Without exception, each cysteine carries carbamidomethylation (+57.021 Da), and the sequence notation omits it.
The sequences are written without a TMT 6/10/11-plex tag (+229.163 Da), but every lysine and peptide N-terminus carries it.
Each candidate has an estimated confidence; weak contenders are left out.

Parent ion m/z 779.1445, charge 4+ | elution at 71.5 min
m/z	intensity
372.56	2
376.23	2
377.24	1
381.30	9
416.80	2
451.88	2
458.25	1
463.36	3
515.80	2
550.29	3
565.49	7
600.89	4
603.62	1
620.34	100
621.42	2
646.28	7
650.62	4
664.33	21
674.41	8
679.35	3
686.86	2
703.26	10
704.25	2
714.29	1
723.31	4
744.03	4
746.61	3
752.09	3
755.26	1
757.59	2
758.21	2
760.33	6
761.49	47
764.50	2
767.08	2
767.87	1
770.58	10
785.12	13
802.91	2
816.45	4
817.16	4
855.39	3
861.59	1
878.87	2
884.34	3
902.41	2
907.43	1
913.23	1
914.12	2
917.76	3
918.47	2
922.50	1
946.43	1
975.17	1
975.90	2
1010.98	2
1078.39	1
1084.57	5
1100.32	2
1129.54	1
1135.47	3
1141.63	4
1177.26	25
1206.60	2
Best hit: LDGQTPHEEREEAIDAFNAPNSSK
Match confidence: 99%
Modified residues: only the fixed ones
Mass error: +0.7 ppm
Share of listed intensity explained: 34%
Cleavages seen: 8 of 23
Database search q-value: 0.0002
Source protein: SWI/SNF-related matrix-associated actin-dependent regulator of chromatin subfamily A member 1 (Smarca1, Q6PGB8)
Assigned peaks: 376.23 y1, 463.36 y2, 550.29 y3, 664.33 y4, 761.49 y5, 381.30 y5^2, 1010.98 b16^2, 1084.57 b17^2, 1141.63 b18^2, 1177.26 b19^2, 646.28 y4-18

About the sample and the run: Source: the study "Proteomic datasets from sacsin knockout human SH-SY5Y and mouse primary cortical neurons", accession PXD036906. Organism: Mus musculus. The protein sample was treated with trypsin for digestion. Fragmentation mode: CID. Low-resolution MS/MS; allow 0.5 m/z on fragment masses.